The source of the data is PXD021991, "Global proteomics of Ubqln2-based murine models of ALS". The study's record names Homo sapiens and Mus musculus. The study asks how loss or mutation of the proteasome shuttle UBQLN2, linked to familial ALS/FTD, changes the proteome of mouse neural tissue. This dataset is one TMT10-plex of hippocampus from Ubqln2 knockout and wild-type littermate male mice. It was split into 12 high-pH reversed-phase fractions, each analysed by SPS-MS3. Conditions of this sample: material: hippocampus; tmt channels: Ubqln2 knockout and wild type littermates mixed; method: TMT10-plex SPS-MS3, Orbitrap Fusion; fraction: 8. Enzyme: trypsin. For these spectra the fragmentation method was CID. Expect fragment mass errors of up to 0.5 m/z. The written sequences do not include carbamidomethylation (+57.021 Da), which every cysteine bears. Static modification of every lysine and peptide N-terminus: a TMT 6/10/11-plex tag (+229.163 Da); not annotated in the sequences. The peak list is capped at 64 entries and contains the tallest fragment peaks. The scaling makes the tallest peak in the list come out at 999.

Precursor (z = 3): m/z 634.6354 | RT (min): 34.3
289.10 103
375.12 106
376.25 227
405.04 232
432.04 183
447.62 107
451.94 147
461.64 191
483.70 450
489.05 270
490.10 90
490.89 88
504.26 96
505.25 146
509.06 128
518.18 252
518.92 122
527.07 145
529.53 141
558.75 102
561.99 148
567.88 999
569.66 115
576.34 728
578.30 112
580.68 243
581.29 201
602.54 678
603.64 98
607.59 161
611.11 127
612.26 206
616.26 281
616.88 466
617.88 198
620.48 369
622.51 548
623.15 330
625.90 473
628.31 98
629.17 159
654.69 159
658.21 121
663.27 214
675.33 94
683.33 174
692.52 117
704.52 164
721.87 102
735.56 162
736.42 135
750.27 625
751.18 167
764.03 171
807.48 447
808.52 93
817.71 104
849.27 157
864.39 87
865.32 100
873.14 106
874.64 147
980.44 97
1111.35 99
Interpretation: EQMM[Oxidation]NSSVSSGSGSLR
Confidence: uncertain
Other candidates: EQM[Oxidation]MNSSVSSGSGSLR (outside chance)
Neutral mass: 1900.884 Da
Marked peaks for the leading candidate: y3 375.12, y4 432.04, y6 576.34, y7 663.27, y8 750.27, y9 849.27, b6²⁺ 483.70, b9²⁺ 620.48, b11²⁺ 692.52, b14²⁺ 807.48, b15²⁺ 864.39, b8-H2O²⁺ 567.88, y8 isotope 751.18